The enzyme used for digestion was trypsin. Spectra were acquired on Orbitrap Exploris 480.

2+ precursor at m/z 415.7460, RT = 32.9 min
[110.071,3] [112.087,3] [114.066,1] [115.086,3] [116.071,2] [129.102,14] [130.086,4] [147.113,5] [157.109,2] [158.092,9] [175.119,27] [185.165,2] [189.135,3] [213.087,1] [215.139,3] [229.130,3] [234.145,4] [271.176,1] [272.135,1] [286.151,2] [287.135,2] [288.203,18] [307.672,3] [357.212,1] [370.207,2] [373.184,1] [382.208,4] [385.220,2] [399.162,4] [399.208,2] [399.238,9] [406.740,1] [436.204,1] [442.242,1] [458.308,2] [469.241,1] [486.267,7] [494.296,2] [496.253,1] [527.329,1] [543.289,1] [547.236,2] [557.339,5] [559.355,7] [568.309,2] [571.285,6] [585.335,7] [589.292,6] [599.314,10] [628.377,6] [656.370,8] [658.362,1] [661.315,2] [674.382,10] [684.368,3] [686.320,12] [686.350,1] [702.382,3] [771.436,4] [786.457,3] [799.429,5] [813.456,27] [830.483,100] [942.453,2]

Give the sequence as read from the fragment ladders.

The precursor at m/z 415.7460, charge 2+, has a neutral mass of 829.477 Da.

The y series goes from the C-terminus, and its starting value is water plus a proton (19.018):
y1 175.119: +156.101 = R
y? 458.308: +283.189 = a gap, left open
y? 559.355: +101.047 = T
y? 674.382: +115.027 = D
From: last y ion; to: whole peptide (MH+); difference: 156.10 = R

Reading from the N-terminal end, the b series starts at a proton (1.007):
b2 272.135: +271.128 = possibly D + R (order not shown)
b3 373.184: +101.049 = T
b4 486.267: +113.083 = L/I
b5 585.335: +99.068 = V
b6 656.370: +71.035 = A
Subtracting water and the last b ion from MH+: 156.10 = R

The matching peptide is RDTLVAR; 829.477 Da is its calculated mass. The mass differences alone cannot distinguish L from I.

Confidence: 98%
Interpreted peaks: precursor at 830.483, y1 at 175.119, y6 at 674.382, y1-NH3 at 158.092, b6 at 656.370, b4 at 486.267, y5 at 559.355, b5 at 585.335, a6 at 628.377, a5 at 557.339, immonium R-NH3 at 112.087, y2-NH3 at 229.130, b5-NH3 at 568.309, y1-H2O at 157.109, y4 at 458.308, b2 at 272.135, b4-NH3 at 469.241, precursor-H2O++ at 406.740, y5-H2O++ at 271.176, b3 at 373.184